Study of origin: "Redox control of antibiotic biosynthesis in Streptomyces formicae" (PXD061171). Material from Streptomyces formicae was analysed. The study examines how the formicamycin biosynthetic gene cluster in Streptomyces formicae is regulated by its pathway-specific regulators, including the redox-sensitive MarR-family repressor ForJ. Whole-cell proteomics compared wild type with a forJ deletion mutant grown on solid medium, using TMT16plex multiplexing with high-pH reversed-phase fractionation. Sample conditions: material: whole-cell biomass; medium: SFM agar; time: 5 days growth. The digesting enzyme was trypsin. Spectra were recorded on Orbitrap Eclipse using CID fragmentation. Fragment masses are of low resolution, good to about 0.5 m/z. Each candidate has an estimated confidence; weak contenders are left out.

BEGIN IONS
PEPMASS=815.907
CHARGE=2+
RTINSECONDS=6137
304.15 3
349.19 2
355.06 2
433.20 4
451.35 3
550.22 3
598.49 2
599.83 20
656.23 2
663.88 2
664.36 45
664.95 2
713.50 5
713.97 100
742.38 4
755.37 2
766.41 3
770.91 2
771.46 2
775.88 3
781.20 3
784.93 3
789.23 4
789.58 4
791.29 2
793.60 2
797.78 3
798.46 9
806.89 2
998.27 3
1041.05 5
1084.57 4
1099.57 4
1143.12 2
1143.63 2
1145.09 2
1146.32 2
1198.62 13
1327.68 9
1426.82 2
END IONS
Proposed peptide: (+304.21)-FGFGEADAVEVW (prob. 0.90)
Calculated monoisotopic mass: 1629.8000 Da
Intensity explained: 15%
Bond coverage: 5 of 11
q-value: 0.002
Precursor neutral mass: 1629.799 Da
Cleavage: one end was not made by the enzyme
Matched peaks:
- y2, 304.15
- y3, 433.20
- b4, 713.50
- y7-H2O, 771.46
- parent-H2O++, 806.89
- b8, 1099.57
- b9, 1198.62
- b10, 1327.68
- b11, 1426.82